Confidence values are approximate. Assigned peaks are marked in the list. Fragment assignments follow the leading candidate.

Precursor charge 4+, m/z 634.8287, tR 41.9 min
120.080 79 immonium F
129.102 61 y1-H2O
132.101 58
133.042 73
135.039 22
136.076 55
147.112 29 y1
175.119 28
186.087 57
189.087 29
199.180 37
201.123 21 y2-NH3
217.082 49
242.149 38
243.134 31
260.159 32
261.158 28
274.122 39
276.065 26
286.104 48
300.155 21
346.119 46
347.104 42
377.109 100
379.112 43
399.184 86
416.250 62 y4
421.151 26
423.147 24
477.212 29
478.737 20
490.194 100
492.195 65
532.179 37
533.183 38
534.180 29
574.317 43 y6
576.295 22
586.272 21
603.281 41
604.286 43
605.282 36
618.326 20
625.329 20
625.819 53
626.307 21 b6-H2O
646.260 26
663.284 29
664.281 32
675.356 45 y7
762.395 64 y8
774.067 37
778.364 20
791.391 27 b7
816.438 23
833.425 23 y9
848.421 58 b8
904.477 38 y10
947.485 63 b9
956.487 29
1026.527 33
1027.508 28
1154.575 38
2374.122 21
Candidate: SKVEEAFGVLTNAQSAAASTSAPTAK - 90%
PTMs: none
Molecular formula: C108H178N30O40
Monoisotopic mass: 2535.2817 Da
Share of listed intensity explained: 25%
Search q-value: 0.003
Protein's organism: Caenorhabditis elegans
Observed mass: 2535.286 Da

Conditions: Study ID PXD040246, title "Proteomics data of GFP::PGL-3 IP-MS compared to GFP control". The sample analysed here came from Caenorhabditis elegans. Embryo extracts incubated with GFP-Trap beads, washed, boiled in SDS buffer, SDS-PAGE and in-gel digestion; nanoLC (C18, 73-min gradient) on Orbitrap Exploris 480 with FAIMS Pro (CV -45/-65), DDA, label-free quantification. Conditions of this sample: material: embryos; treatment: heat stress (26 °C); extract: GFP-Trap immunoprecipitation. The peptides come from proteins digested with trypsin. Instrument: Orbitrap Exploris 480; fragmentation: HCD.